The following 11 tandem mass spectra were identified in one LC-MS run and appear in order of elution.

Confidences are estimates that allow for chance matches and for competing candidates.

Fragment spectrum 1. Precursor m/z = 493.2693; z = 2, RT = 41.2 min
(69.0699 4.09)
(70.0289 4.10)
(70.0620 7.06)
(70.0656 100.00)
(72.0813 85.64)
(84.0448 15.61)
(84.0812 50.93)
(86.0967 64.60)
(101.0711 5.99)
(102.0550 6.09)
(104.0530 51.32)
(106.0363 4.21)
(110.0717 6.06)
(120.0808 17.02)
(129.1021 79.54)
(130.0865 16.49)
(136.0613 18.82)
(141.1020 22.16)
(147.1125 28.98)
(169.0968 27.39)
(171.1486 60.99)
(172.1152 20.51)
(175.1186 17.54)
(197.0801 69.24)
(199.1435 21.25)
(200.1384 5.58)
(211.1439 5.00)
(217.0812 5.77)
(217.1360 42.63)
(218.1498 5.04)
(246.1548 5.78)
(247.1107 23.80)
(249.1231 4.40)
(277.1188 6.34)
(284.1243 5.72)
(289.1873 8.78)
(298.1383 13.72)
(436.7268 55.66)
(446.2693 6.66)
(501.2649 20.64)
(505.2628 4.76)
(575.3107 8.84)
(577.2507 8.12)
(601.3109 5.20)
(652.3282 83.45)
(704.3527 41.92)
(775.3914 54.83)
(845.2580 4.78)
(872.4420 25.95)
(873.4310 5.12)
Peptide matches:
1. IPAEETVAR, 0.99
Elemental formula: C42H72N12O15 | Calculated mass: 984.5240 Da | Error: +0.0 ppm | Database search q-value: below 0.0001 | Protein's organism: Macaca mulatta
Interpreted peaks:
(69.0699 4.09) <unknown>
(70.0289 4.10) <unknown>
(70.0620 7.06) <unknown>
(70.0656 100.00) <imm(P)>
(72.0813 85.64) <imm(V)>
(84.0448 15.61) <imm(E-18)>
(84.0812 50.93) <unknown>
(86.0967 64.60) <imm(L/I)>
(101.0711 5.99) <unknown>
(102.0550 6.09) <imm(E)>
(104.0530 51.32) <unknown>
(106.0363 4.21) <unknown>
(110.0717 6.06) <unknown>
(120.0808 17.02) <unknown>
(129.1021 79.54) <unknown>
(130.0865 16.49) <unknown>
(136.0613 18.82) <unknown>
(141.1020 22.16) <unknown>
(147.1125 28.98) <unknown>
(169.0968 27.39) <unknown>
(171.1486 60.99) <unknown>
(172.1152 20.51) <unknown>
(175.1186 17.54) <y1>
(197.0801 69.24) <unknown>
(199.1435 21.25) <unknown>
(200.1384 5.58) <unknown>
(211.1439 5.00) <b2>
(217.0812 5.77) <unknown>
(217.1360 42.63) <unknown>
(218.1498 5.04) <unknown>
(246.1548 5.78) <y2>
(247.1107 23.80) <unknown>
(249.1231 4.40) <unknown>
(277.1188 6.34) <unknown>
(284.1243 5.72) <unknown>
(289.1873 8.78) <unknown>
(298.1383 13.72) <internal-PAE>
(436.7268 55.66) <y8(2+)>
(446.2693 6.66) <y4>
(501.2649 20.64) <unknown>
(505.2628 4.76) <unknown>
(575.3107 8.84) <y5>
(577.2507 8.12) <unknown>
(601.3109 5.20) <unknown>
(652.3282 83.45) <unknown>
(704.3527 41.92) <y6>
(775.3914 54.83) <y7>
(845.2580 4.78) <unknown>
(872.4420 25.95) <y8>
(873.4310 5.12) <unknown>

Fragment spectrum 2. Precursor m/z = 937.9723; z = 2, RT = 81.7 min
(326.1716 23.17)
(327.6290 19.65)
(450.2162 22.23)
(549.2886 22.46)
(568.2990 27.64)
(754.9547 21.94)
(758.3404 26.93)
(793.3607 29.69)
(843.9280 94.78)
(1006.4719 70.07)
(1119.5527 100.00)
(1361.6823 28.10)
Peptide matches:
1. STPLDNKLNVEDVDSTK, 0.90
Elemental formula: C78H131N21O32 | Calculated mass: 1873.9269 Da | Error: +1.7 ppm | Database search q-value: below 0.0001
Interpreted peaks:
(326.1716 23.17) <internal-PLD>
(327.6290 19.65) <unknown>
(450.2162 22.23) <y4>
(549.2886 22.46) <y5>
(568.2990 27.64) <unknown>
(754.9547 21.94) <unknown>
(758.3404 26.93) <unknown>
(793.3607 29.69) <y7>
(843.9280 94.78) <y15(2+)>
(1006.4719 70.07) <y9>
(1119.5527 100.00) <y10>
(1361.6823 28.10) <y12>

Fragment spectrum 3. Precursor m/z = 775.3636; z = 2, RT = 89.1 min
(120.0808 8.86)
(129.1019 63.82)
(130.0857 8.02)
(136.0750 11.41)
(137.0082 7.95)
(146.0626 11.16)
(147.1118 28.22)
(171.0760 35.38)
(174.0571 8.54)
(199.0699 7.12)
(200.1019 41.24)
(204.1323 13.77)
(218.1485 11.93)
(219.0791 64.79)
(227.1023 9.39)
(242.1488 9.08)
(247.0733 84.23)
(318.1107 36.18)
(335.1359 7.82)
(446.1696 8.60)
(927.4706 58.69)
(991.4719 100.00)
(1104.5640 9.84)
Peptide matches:
1. DMAQLPETEM(ox)ALGK, 0.90
Elemental formula: C64H108N16O24S2 | Calculated mass: 1548.7164 Da | Error: -2.4 ppm | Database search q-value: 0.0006
Interpreted peaks:
(120.0808 8.86) <unknown>
(129.1019 63.82) <y1-18>
(130.0857 8.02) <y1-17>
(136.0750 11.41) <unknown>
(137.0082 7.95) <unknown>
(146.0626 11.16) <unknown>
(147.1118 28.22) <y1>
(171.0760 35.38) <unknown>
(174.0571 8.54) <unknown>
(199.0699 7.12) <unknown>
(200.1019 41.24) <internal-AQ>
(204.1323 13.77) <y2>
(218.1485 11.93) <unknown>
(219.0791 64.79) <a2>
(227.1023 9.39) <internal-PE>
(242.1488 9.08) <internal-QL>
(247.0733 84.23) <b2>
(318.1107 36.18) <b3>
(335.1359 7.82) <unknown>
(446.1696 8.60) <b4>
(927.4706 58.69) <y9-64>
(991.4719 100.00) <y9>
(1104.5640 9.84) <y10>

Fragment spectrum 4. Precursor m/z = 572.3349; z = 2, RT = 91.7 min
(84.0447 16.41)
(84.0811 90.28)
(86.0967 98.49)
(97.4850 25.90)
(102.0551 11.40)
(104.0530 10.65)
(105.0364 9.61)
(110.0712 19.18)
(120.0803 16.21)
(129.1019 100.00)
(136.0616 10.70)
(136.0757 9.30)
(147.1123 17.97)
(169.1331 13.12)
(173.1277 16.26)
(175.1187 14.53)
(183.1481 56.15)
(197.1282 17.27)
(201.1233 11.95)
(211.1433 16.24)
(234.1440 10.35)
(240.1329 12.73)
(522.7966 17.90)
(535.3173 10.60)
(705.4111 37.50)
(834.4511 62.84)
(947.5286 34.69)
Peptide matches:
1. VPLEGLTISSK, 0.99
Elemental formula: C51H90N12O17 | Calculated mass: 1142.6547 Da | Error: +0.5 ppm | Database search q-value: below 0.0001
Interpreted peaks:
(84.0447 16.41) <imm(E-18)>
(84.0811 90.28) <imm(K-17)>
(86.0967 98.49) <imm(L/I)>
(97.4850 25.90) <unknown>
(102.0551 11.40) <imm(E)>
(104.0530 10.65) <unknown>
(105.0364 9.61) <unknown>
(110.0712 19.18) <unknown>
(120.0803 16.21) <unknown>
(129.1019 100.00) <y1-18>
(136.0616 10.70) <unknown>
(136.0757 9.30) <unknown>
(147.1123 17.97) <y1>
(169.1331 13.12) <a2>
(173.1277 16.26) <internal-IS-28>
(175.1187 14.53) <unknown>
(183.1481 56.15) <internal-PL-28>
(197.1282 17.27) <b2>
(201.1233 11.95) <internal-IS>
(211.1433 16.24) <internal-PL>
(234.1440 10.35) <y2>
(240.1329 12.73) <unknown>
(522.7966 17.90) <y10(2+)>
(535.3173 10.60) <unknown>
(705.4111 37.50) <y7>
(834.4511 62.84) <y8>
(947.5286 34.69) <y9>

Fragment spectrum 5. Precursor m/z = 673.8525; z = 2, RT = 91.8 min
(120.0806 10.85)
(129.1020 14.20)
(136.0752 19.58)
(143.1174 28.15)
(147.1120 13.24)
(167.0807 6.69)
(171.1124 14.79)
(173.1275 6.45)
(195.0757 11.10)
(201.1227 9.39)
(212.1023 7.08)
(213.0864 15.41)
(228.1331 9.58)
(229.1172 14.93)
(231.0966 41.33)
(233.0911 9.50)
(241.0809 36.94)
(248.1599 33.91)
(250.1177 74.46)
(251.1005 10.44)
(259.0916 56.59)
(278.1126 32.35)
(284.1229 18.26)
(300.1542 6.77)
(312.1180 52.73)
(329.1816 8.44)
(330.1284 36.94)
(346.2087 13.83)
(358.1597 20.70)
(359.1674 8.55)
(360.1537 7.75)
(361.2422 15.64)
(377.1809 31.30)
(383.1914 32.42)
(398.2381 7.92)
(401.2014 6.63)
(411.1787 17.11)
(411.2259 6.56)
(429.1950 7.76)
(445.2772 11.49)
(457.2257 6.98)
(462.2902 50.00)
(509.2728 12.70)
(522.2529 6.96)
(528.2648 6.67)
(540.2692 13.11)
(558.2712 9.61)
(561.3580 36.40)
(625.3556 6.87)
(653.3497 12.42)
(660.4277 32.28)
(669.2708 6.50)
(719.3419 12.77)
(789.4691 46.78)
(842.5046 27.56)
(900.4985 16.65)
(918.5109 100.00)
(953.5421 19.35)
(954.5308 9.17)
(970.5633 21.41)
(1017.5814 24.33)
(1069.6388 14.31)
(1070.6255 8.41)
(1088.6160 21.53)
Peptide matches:
1. EEAVEEVVTITK, 0.90
Elemental formula: C58H99N13O23 | Calculated mass: 1345.6977 Da | Error: -5.4 ppm | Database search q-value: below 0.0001
Interpreted peaks:
(120.0806 10.85) <unknown>
(129.1020 14.20) <y1-18>
(136.0752 19.58) <unknown>
(143.1174 28.15) <internal-AV-28>
(147.1120 13.24) <y1>
(167.0807 6.69) <unknown>
(171.1124 14.79) <internal-AV>
(173.1275 6.45) <internal-VT-28>
(195.0757 11.10) <unknown>
(201.1227 9.39) <internal-VT>
(212.1023 7.08) <unknown>
(213.0864 15.41) <unknown>
(228.1331 9.58) <unknown>
(229.1172 14.93) <internal-VE>
(231.0966 41.33) <a2>
(233.0911 9.50) <unknown>
(241.0809 36.94) <b2-18>
(248.1599 33.91) <y2>
(250.1177 74.46) <unknown>
(251.1005 10.44) <unknown>
(259.0916 56.59) <b2>
(278.1126 32.35) <unknown>
(284.1229 18.26) <unknown>
(300.1542 6.77) <internal-EAV>
(312.1180 52.73) <b3-18>
(329.1816 8.44) <unknown>
(330.1284 36.94) <b3>
(346.2087 13.83) <unknown>
(358.1597 20.70) <internal-VEE>
(359.1674 8.55) <unknown>
(360.1537 7.75) <unknown>
(361.2422 15.64) <y3>
(377.1809 31.30) <unknown>
(383.1914 32.42) <unknown>
(398.2381 7.92) <unknown>
(401.2014 6.63) <a4>
(411.1787 17.11) <unknown>
(411.2259 6.56) <unknown>
(429.1950 7.76) <b4>
(445.2772 11.49) <unknown>
(457.2257 6.98) <internal-VEEV>
(462.2902 50.00) <y4>
(509.2728 12.70) <unknown>
(522.2529 6.96) <unknown>
(528.2648 6.67) <unknown>
(540.2692 13.11) <unknown>
(558.2712 9.61) <unknown>
(561.3580 36.40) <y5>
(625.3556 6.87) <unknown>
(653.3497 12.42) <unknown>
(660.4277 32.28) <y6>
(669.2708 6.50) <b6-18>
(719.3419 12.77) <unknown>
(789.4691 46.78) <y7>
(842.5046 27.56) <unknown>
(900.4985 16.65) <y8-18>
(918.5109 100.00) <y8>
(953.5421 19.35) <unknown>
(954.5308 9.17) <unknown>
(970.5633 21.41) <unknown>
(1017.5814 24.33) <y9>
(1069.6388 14.31) <unknown>
(1070.6255 8.41) <unknown>
(1088.6160 21.53) <y10>
Another precursor seems to contribute: NYVQGINLVQAK, charge 2, m/z 673.88; its peaks: b2 278.1126, y3 346.2087, b3 377.1809, y4 445.2772, y8 842.5046, y9 970.5633, y10 1069.6388

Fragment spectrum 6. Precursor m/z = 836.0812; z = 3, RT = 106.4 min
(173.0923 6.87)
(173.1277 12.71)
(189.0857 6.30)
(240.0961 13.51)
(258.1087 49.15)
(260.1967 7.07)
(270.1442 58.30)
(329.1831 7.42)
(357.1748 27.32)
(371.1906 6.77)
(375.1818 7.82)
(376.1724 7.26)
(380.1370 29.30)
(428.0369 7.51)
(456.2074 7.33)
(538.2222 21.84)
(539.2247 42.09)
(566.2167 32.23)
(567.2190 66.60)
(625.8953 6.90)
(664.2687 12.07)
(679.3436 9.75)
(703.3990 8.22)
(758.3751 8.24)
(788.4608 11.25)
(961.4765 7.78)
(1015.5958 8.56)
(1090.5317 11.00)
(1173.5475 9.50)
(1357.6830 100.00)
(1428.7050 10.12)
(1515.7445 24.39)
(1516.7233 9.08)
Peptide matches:
1. TSSVLGMSVESAPAVEEEKGEELK, 0.90
Elemental formula: C105H176N26O42S | Calculated mass: 2505.2156 Da | Error: +2.5 ppm | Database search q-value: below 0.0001
Interpreted peaks:
(173.0923 6.87) <unknown>
(173.1277 12.71) <unknown>
(189.0857 6.30) <b2>
(240.0961 13.51) <unknown>
(258.1087 49.15) <b3-18>
(260.1967 7.07) <y2>
(270.1442 58.30) <unknown>
(329.1831 7.42) <unknown>
(357.1748 27.32) <b4-18>
(371.1906 6.77) <unknown>
(375.1818 7.82) <b4>
(376.1724 7.26) <unknown>
(380.1370 29.30) <unknown>
(428.0369 7.51) <unknown>
(456.2074 7.33) <unknown>
(538.2222 21.84) <unknown>
(539.2247 42.09) <unknown>
(566.2167 32.23) <unknown>
(567.2190 66.60) <unknown>
(625.8953 6.90) <unknown>
(664.2687 12.07) <unknown>
(679.3436 9.75) <y12(2+)>
(703.3990 8.22) <y6>
(758.3751 8.24) <y14(2+)>
(788.4608 11.25) <unknown>
(961.4765 7.78) <y8>
(1015.5958 8.56) <unknown>
(1090.5317 11.00) <y9>
(1173.5475 9.50) <unknown>
(1357.6830 100.00) <y12>
(1428.7050 10.12) <y13>
(1515.7445 24.39) <y14>
(1516.7233 9.08) <unknown>

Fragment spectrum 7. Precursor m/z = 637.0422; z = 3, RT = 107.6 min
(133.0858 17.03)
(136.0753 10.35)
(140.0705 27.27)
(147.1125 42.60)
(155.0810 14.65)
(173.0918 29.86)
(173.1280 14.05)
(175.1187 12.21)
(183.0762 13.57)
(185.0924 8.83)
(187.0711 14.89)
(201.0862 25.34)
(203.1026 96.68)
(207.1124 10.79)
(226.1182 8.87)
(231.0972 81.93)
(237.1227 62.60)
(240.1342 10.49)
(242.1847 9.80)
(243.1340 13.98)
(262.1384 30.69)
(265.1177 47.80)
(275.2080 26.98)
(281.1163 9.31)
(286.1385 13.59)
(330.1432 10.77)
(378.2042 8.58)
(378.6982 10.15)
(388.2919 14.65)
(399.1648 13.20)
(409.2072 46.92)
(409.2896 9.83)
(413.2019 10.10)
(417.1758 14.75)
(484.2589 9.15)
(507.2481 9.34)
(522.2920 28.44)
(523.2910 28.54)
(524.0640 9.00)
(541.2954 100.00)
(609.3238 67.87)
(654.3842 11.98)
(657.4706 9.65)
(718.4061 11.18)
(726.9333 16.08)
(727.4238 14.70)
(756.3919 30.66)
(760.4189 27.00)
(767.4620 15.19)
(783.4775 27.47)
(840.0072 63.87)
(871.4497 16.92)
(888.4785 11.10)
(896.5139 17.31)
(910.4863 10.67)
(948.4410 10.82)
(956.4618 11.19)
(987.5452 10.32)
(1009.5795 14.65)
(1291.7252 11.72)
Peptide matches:
1. TELLQRPGIEDVAVLKK, 0.90
Elemental formula: C85H149N23O26 | Calculated mass: 1908.1044 Da | Error: +0.2 ppm | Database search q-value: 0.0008
Interpreted peaks:
(133.0858 17.03) <unknown>
(136.0753 10.35) <unknown>
(140.0705 27.27) <unknown>
(147.1125 42.60) <y1>
(155.0810 14.65) <unknown>
(173.0918 29.86) <unknown>
(173.1280 14.05) <unknown>
(175.1187 12.21) <unknown>
(183.0762 13.57) <unknown>
(185.0924 8.83) <unknown>
(187.0711 14.89) <unknown>
(201.0862 25.34) <unknown>
(203.1026 96.68) <a2>
(207.1124 10.79) <unknown>
(226.1182 8.87) <unknown>
(231.0972 81.93) <b2>
(237.1227 62.60) <unknown>
(240.1342 10.49) <unknown>
(242.1847 9.80) <unknown>
(243.1340 13.98) <unknown>
(262.1384 30.69) <unknown>
(265.1177 47.80) <unknown>
(275.2080 26.98) <y2>
(281.1163 9.31) <unknown>
(286.1385 13.59) <internal-DVA>
(330.1432 10.77) <unknown>
(378.2042 8.58) <unknown>
(378.6982 10.15) <unknown>
(388.2919 14.65) <y3>
(399.1648 13.20) <unknown>
(409.2072 46.92) <unknown>
(409.2896 9.83) <unknown>
(413.2019 10.10) <unknown>
(417.1758 14.75) <unknown>
(484.2589 9.15) <unknown>
(507.2481 9.34) <unknown>
(522.2920 28.44) <unknown>
(523.2910 28.54) <unknown>
(524.0640 9.00) <unknown>
(541.2954 100.00) <unknown>
(609.3238 67.87) <unknown>
(654.3842 11.98) <y12-17(2+)>
(657.4706 9.65) <y6>
(718.4061 11.18) <y13-17(2+)>
(726.9333 16.08) <y13(2+)>
(727.4238 14.70) <unknown>
(756.3919 30.66) <unknown>
(760.4189 27.00) <unknown>
(767.4620 15.19) <unknown>
(783.4775 27.47) <y14(2+)>
(840.0072 63.87) <y15(2+)>
(871.4497 16.92) <unknown>
(888.4785 11.10) <unknown>
(896.5139 17.31) <unknown>
(910.4863 10.67) <unknown>
(948.4410 10.82) <unknown>
(956.4618 11.19) <unknown>
(987.5452 10.32) <unknown>
(1009.5795 14.65) <unknown>
(1291.7252 11.72) <unknown>

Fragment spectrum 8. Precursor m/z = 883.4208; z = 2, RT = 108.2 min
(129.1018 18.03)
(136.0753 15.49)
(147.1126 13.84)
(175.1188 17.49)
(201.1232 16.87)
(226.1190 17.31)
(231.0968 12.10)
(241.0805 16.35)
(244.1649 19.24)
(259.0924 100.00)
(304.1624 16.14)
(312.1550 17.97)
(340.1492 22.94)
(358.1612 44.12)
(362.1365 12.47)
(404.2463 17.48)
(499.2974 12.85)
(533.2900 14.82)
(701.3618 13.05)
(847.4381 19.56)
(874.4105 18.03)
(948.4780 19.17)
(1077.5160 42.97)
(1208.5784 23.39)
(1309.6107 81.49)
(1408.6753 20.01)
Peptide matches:
1. EEVVTMETWQEGSLK, 0.99
Elemental formula: C76H120N18O28S | Calculated mass: 1764.8240 Da | Error: +1.7 ppm | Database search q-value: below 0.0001
Interpreted peaks:
(129.1018 18.03) <y1-18>
(136.0753 15.49) <unknown>
(147.1126 13.84) <y1>
(175.1188 17.49) <unknown>
(201.1232 16.87) <internal-VT>
(226.1190 17.31) <unknown>
(231.0968 12.10) <a2>
(241.0805 16.35) <b2-18>
(244.1649 19.24) <unknown>
(259.0924 100.00) <b2>
(304.1624 16.14) <unknown>
(312.1550 17.97) <unknown>
(340.1492 22.94) <b3-18>
(358.1612 44.12) <b3>
(362.1365 12.47) <internal-TME>
(404.2463 17.48) <y4>
(499.2974 12.85) <unknown>
(533.2900 14.82) <y5>
(701.3618 13.05) <unknown>
(847.4381 19.56) <y7>
(874.4105 18.03) <prec-18(2+)>
(948.4780 19.17) <y8>
(1077.5160 42.97) <y9>
(1208.5784 23.39) <unknown>
(1309.6107 81.49) <y11>
(1408.6753 20.01) <y12>

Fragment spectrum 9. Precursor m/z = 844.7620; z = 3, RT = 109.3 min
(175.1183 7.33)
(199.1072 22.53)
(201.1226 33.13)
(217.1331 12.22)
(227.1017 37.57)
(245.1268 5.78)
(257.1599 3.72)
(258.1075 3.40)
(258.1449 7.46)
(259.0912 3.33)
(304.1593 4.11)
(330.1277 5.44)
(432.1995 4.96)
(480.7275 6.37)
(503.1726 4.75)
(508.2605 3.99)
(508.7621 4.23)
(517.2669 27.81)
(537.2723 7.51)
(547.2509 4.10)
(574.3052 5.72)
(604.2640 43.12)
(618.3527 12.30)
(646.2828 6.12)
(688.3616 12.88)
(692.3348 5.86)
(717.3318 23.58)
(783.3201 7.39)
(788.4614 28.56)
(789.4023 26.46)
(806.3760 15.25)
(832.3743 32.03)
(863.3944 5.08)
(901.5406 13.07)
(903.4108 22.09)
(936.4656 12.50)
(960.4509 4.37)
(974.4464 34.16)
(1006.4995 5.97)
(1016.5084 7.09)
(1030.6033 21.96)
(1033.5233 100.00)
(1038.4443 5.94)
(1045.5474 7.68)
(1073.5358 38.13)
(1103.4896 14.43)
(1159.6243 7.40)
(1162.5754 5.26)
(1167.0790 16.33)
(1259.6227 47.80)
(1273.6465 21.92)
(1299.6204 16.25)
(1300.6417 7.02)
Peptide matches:
1. VTPSQEHLNGPLPEPFTNGEIQK, 0.90
Elemental formula: C112H174N30O37 | Calculated mass: 2531.2656 Da | Error: -0.6 ppm | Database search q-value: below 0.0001
Interpreted peaks:
(175.1183 7.33) <unknown>
(199.1072 22.53) <unknown>
(201.1226 33.13) <b2>
(217.1331 12.22) <unknown>
(227.1017 37.57) <unknown>
(245.1268 5.78) <unknown>
(257.1599 3.72) <y2-18>
(258.1075 3.40) <unknown>
(258.1449 7.46) <y2-17>
(259.0912 3.33) <unknown>
(304.1593 4.11) <unknown>
(330.1277 5.44) <unknown>
(432.1995 4.96) <unknown>
(480.7275 6.37) <unknown>
(503.1726 4.75) <unknown>
(508.2605 3.99) <y9-18(2+)>
(508.7621 4.23) <y9-17(2+)>
(517.2669 27.81) <y9(2+)>
(537.2723 7.51) <unknown>
(547.2509 4.10) <unknown>
(574.3052 5.72) <unknown>
(604.2640 43.12) <unknown>
(618.3527 12.30) <unknown>
(646.2828 6.12) <internal-PFTNGE>
(688.3616 12.88) <y6>
(692.3348 5.86) <internal-PSQEHL>
(717.3318 23.58) <unknown>
(783.3201 7.39) <unknown>
(788.4614 28.56) <unknown>
(789.4023 26.46) <y7>
(806.3760 15.25) <unknown>
(832.3743 32.03) <unknown>
(863.3944 5.08) <unknown>
(901.5406 13.07) <unknown>
(903.4108 22.09) <unknown>
(936.4656 12.50) <y8>
(960.4509 4.37) <unknown>
(974.4464 34.16) <unknown>
(1006.4995 5.97) <b9>
(1016.5084 7.09) <y9-17>
(1030.6033 21.96) <unknown>
(1033.5233 100.00) <y9>
(1038.4443 5.94) <unknown>
(1045.5474 7.68) <unknown>
(1073.5358 38.13) <unknown>
(1103.4896 14.43) <unknown>
(1159.6243 7.40) <unknown>
(1162.5754 5.26) <y10>
(1167.0790 16.33) <unknown>
(1259.6227 47.80) <y11>
(1273.6465 21.92) <b12>
(1299.6204 16.25) <unknown>
(1300.6417 7.02) <unknown>

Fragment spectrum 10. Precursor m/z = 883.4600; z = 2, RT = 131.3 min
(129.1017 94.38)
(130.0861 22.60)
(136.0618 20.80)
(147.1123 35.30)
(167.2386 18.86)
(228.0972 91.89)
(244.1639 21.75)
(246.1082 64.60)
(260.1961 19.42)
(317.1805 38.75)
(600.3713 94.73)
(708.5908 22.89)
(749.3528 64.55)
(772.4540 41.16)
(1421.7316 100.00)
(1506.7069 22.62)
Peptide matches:
1. TSGVPSGFNFTAPSVLGK, 0.90
Elemental formula: C80H124N20O25 | Calculated mass: 1764.9046 Da | Error: +0.5 ppm | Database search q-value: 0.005 | Protein's organism: Macaca mulatta
Interpreted peaks:
(129.1017 94.38) <y1-18>
(130.0861 22.60) <y1-17>
(136.0618 20.80) <unknown>
(147.1123 35.30) <y1>
(167.2386 18.86) <unknown>
(228.0972 91.89) <b3-18>
(244.1639 21.75) <unknown>
(246.1082 64.60) <b3>
(260.1961 19.42) <unknown>
(317.1805 38.75) <unknown>
(600.3713 94.73) <y6>
(708.5908 22.89) <unknown>
(749.3528 64.55) <unknown>
(772.4540 41.16) <y8>
(1421.7316 100.00) <y14>
(1506.7069 22.62) <unknown>

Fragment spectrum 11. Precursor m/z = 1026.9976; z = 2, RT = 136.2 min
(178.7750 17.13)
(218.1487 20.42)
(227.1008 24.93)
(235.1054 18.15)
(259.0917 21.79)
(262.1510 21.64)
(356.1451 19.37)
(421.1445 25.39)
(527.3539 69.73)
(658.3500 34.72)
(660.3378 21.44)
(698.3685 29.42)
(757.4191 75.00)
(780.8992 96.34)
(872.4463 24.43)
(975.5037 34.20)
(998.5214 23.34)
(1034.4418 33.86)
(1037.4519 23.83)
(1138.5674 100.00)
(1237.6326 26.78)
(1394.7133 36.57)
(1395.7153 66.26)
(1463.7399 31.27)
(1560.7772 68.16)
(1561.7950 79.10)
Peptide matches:
1. FSEEPPEVYGDFEPLVAK, 0.90
Elemental formula: C96H137N19O31 | Calculated mass: 2051.9728 Da | Error: +3.8 ppm | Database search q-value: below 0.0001
Interpreted peaks:
(178.7750 17.13) <unknown>
(218.1487 20.42) <y2>
(227.1008 24.93) <internal-EP>
(235.1054 18.15) <b2>
(259.0917 21.79) <internal-EE>
(262.1510 21.64) <unknown>
(356.1451 19.37) <internal-EEP>
(421.1445 25.39) <unknown>
(527.3539 69.73) <y5>
(658.3500 34.72) <unknown>
(660.3378 21.44) <unknown>
(698.3685 29.42) <unknown>
(757.4191 75.00) <unknown>
(780.8992 96.34) <y14(2+)>
(872.4463 24.43) <unknown>
(975.5037 34.20) <y9>
(998.5214 23.34) <unknown>
(1034.4418 33.86) <unknown>
(1037.4519 23.83) <unknown>
(1138.5674 100.00) <y10>
(1237.6326 26.78) <y11>
(1394.7133 36.57) <unknown>
(1395.7153 66.26) <unknown>
(1463.7399 31.27) <y13>
(1560.7772 68.16) <y14>
(1561.7950 79.10) <unknown>

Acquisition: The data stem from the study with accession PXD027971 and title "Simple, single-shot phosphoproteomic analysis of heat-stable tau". The study covers Macaca mulatta and Rattus norvegicus. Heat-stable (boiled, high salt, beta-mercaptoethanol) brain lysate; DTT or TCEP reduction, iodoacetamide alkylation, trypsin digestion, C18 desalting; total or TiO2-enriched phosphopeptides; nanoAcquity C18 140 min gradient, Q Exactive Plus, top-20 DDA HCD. Digestion was done with trypsin.